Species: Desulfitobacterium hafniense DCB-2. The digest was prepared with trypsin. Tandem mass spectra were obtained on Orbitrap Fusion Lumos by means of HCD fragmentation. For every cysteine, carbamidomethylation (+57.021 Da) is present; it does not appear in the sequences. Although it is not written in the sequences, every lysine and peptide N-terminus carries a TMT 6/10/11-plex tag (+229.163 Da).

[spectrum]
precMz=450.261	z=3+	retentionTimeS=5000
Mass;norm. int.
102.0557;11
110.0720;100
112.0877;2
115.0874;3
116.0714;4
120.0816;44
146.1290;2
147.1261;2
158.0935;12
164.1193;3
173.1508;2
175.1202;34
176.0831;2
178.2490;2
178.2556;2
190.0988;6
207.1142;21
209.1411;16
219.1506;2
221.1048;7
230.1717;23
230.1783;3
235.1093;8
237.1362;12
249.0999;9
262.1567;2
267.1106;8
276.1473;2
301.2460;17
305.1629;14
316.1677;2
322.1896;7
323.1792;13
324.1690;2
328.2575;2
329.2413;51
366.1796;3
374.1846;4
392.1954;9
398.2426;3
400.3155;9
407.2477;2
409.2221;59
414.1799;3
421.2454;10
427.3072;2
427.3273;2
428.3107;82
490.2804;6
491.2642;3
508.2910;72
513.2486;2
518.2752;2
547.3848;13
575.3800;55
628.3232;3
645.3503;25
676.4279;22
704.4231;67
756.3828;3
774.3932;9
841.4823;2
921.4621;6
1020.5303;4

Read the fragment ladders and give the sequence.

Precursor m/z = 450.261, charge = 3+, neutral mass = 1347.761 Da.

y ladder, read from the C-terminal end, beginning with water plus a proton (19.018):
y1 175.1202: +156.1024 = R
y2 322.1896: +147.0694 = F
y3 409.2221: +87.0325 = S
y4 508.2910: +99.0689 = V
y5 645.3503: +137.0593 = H
y6 774.3932: +129.0429 = E
y7 921.4621: +147.0689 = F
y8 1020.5303: +99.0682 = V
The gap from the last y ion to the whole peptide (MH+) is 328.24, which corresponds to V with the terminal +229.16

Starting from a proton (1.007), the b series reads from the N-terminus:
b1 329.2413: +328.2340 = V with the terminal +229.16
b2 428.3107: +99.0694 = V
b3 575.3800: +147.0693 = F
b4 704.4231: +129.0431 = E
b5 841.4823: +137.0592 = H

The match is the peptide VVFEHVSFR. Its calculated mass is 1347.750 Da.

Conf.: 0.99
What each peak is:
102.0557  E immonium
110.0720  H immonium
112.0877  R-NH3 immonium
120.0816  F immonium
158.0935  y1-NH3
175.1202  y1
207.1142  internal SF-CO
209.1411  internal HV-CO
230.1717  cleaved tag
235.1093  internal SF
237.1362  internal HV
249.0999  internal EH-H2O
267.1106  internal EH
301.2460  a1
305.1629  y2-NH3
322.1896  y2
323.1792  y5++
324.1690  internal HVS
329.2413  b1
366.1796  internal EHV
392.1954  y3-NH3
400.3155  a2
409.2221  y3
414.1799  internal FEH
421.2454  b5++
428.3107  b2
490.2804  y4-H2O
491.2642  y4-NH3
508.2910  y4
513.2486  internal VFEH
547.3848  a3
575.3800  b3
628.3232  y5-NH3
645.3503  y5
676.4279  a4
704.4231  b4
756.3828  y6-H2O
774.3932  y6
841.4823  b5
921.4621  y7
1020.5303  y8